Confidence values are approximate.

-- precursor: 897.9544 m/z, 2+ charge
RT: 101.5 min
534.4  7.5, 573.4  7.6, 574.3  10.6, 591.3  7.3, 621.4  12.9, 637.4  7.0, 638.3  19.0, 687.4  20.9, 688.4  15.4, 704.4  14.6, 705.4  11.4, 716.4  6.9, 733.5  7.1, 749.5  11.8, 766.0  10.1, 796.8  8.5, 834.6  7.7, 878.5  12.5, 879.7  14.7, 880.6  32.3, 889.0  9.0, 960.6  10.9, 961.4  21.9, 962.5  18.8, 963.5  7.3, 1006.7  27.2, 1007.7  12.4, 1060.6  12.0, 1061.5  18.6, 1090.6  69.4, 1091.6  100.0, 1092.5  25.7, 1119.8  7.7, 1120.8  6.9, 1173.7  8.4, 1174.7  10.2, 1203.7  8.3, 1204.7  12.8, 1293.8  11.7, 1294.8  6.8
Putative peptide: VTATEC[Propionamide]IQEQSFVIR [35%]
Measured neutral mass: 1793.894 Da
Interpreted peaks: {"y4+": 534.4, "y5+": 621.4, "y6+": 749.5, "y7+": 878.5, "precursor-H2O++": 889.0, "y8+": 1006.7, "y8+ M+1": 1007.7, "y9+": 1119.8, "y9+ M+1": 1120.8, "b10+": 1174.7, "y10+": 1293.8, "y10+ M+1": 1294.8}

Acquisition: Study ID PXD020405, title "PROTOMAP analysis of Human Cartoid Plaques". The specimen is from Homo sapiens. Conditions of this sample: material: carotid atherosclerotic plaque tissue; clinical group: carotid atherosclerosis; method: SDS-PAGE in-gel tryptic digest, label-free LC-MS/MS; fraction: gel band 5. The protein sample was treated with trypsin for digestion. Fragmentation was carried out by CID. Expect fragment mass errors of up to 0.5 m/z.